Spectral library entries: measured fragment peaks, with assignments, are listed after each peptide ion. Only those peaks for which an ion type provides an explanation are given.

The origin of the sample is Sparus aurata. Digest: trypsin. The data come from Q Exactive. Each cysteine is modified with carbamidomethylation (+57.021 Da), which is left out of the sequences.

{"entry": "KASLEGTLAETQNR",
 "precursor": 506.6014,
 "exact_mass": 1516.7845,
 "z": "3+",
 "ms2": [[158.092,106,"y(1)-NH3"],[175.118,590,"y(1)"],[200.138,98,"b(2)"],[272.134,124,"y(2)-NH3"],[289.160,221,"y(2)"],[400.193,132,"y(3)-NH3"],[400.253,88,"b(4)"],[417.218,290,"y(3)"],[518.265,903,"y(4)"],[586.316,127,"b(6)"],[629.296,250,"y(5)-H2O"],[647.307,912,"y(5)"],[669.353,502,"b(7)-H2O"],[687.363,663,"b(7)"],[700.332,251,"y(6)-H2O"],[718.343,999,"y(6)"],[782.434,120,"b(8)-H2O"],[800.445,277,"b(8)"],[831.428,104,"y(7)"],[871.482,88,"b(9)"]]}
Conf.: 0.99

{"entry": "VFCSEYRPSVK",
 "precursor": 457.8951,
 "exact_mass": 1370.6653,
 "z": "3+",
 "ms2": [[102.055,86,"immonium E"],[112.087,26,"immonium R-NH3"],[120.080,999,"immonium F"],[129.102,352,"y(1)-H2O"],[130.085,218,"y(1)-NH3"],[133.042,187,"immonium C(cam)"],[136.075,60,"immonium Y"],[147.112,334,"y(1)"],[187.106,30,"SV internal"],[219.148,396,"a(2)"],[220.074,66,"CS-CO internal"],[246.180,32,"y(2)"],[247.142,58,"b(2)"],[248.068,55,"CS internal"],[280.110,52,"FC-CO internal"],[308.104,86,"FC internal"],[359.099,40,"CSE-H2O internal"],[375.217,37,"y(6)^2"],[377.109,34,"CSE internal"],[430.263,94,"y(4)"],[483.253,120,"y(8)^2"],[536.244,26,"SEYR internal"],[554.262,51,"y(9)-H2O^2"],[554.756,83,"y(9)-NH3^2"],[563.266,385,"y(9)^2"],[586.363,43,"y(5)"],[636.801,213,"y(10)^2"],[749.425,161,"y(6)"],[878.466,124,"y(7)"],[947.487,30,"y(8)-H2O"],[965.498,311,"y(8)"],[1125.528,47,"y(9)"]]}
Conf.: 0.99